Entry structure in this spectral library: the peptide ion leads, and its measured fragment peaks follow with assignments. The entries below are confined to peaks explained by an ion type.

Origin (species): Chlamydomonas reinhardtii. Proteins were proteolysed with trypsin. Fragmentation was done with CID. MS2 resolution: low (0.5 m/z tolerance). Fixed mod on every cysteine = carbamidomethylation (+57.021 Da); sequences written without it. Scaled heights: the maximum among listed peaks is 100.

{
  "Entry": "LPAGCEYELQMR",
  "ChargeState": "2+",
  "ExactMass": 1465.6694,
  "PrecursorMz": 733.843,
  "msms": [[417.2,4,"y3-NH3+"],[434.4,6,"y3+"],[547.4,11,"y4+"],[628.4,6,"b6+"],[676.5,14,"y5+"],[677.6,100,"y11++"],[724.6,17,"p-H2O++"],[839.4,19,"y6+"],[840.4,6,"y6+ 13C"],[920.5,7,"b8+"],[968.5,11,"y7+"],[969.5,5,"y7+ 13C"],[1128.5,7,"y8+"],[1129.6,4,"y8+ 13C"],[1185.5,20,"y9+"],[1186.5,10,"y9+ 13C"],[1256.6,21,"y10+"],[1257.6,10,"y10+ 13C"]]
}
Match confidence: 0.99

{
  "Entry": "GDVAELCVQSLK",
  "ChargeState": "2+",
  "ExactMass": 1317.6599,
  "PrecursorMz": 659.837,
  "msms": [[272.2,11,"b3+"],[343.2,11,"b4+"],[347.3,43,"y3+"],[454.2,8,"b5-H2O+"],[472.3,29,"b5+"],[473.3,8,"b5+ 13C"],[475.3,33,"y4+"],[476.4,7,"y4+ 13C"],[524.4,14,"y9++"],[567.3,10,"b6-H2O+"],[574.2,43,"y5+ or y10++"],[585.3,47,"b6+"],[631.3,9,"y11++"],[650.5,48,"p-H2O++"],[727.4,7,"b7-H2O+"],[734.4,86,"y6+"],[735.4,26,"y6+ 13C"],[745.3,17,"b7+"],[844.4,28,"b8+"],[845.4,12,"b8+ 13C"],[847.5,100,"y7+"],[848.5,35,"y7+ 13C"],[972.5,49,"b9+"],[973.4,22,"b9+ 13C"],[976.5,73,"y8+"],[977.5,33,"y8+ 13C"],[1042.5,7,"b10-NH3+"],[1047.6,29,"y9+"],[1048.5,12,"y9+ 13C"],[1059.5,8,"b10+"],[1172.6,15,"b11+"],[1173.6,10,"b11+ 13C"]]
}
Match confidence: 0.99